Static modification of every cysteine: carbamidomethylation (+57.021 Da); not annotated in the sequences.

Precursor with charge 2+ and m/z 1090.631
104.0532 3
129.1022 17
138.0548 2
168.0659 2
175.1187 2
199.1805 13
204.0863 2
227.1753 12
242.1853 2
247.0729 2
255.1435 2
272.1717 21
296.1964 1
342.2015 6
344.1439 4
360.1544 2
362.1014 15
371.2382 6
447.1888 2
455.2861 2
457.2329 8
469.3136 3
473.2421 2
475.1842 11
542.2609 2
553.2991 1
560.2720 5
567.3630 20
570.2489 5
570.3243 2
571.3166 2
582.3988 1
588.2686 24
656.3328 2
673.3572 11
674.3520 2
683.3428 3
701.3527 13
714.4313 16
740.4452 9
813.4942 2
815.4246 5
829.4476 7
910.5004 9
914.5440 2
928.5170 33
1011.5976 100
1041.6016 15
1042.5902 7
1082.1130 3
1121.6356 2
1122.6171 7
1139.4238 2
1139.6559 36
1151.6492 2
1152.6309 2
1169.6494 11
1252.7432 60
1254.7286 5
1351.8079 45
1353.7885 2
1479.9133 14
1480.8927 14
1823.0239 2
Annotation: y1 +R 175.1187, y2 +P 272.1717, y3 +V 371.2382, y5 +PV 567.3630, y6 +F 714.4313, y7 +V 813.4942, y8 +T 914.5440, y9 +P 1011.5976, y10 +Q 1139.6559, y11 +L 1252.7432, y12 +V 1351.8079, y13 +K 1479.9133, y16 +DDL 1823.0239, b2 +LL 227.1753, b4 +MD 473.2421, b5 +D 588.2686, b6 +L 701.3527, b7 +K 829.4476, b8 +V 928.5170, b9 +L 1041.6016, b10 +Q 1169.6494, y2-NH3 255.1435, y10-H2O 1121.6356, b6-H2O 683.3428, b8-H2O 910.5004, b10-H2O 1151.6492, b10-NH3 1152.6309, a2 199.1805, a5 560.2720, a6 673.3572, precursor-NH3++ 1082.1130, internal-LK 242.1853, internal-MD 247.0729, internal-PVV 296.1964, internal-DDL 344.1439, internal-MDD 362.1014, internal-KVLQ 469.3136, internal-LMDD 475.1842, M immonium 104.0532
Rank 1: LLMDDLKVLQPTVFPVVPR
Certainty: 0.99
Mods: none
Formula: C102H170N24O26S
Bonds covered: 16 of 18

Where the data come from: Sample source (organism): Homo sapiens. The sample: material: ejaculated spermatozoa. Protease: trypsin. Fragmentation was carried out by HCD.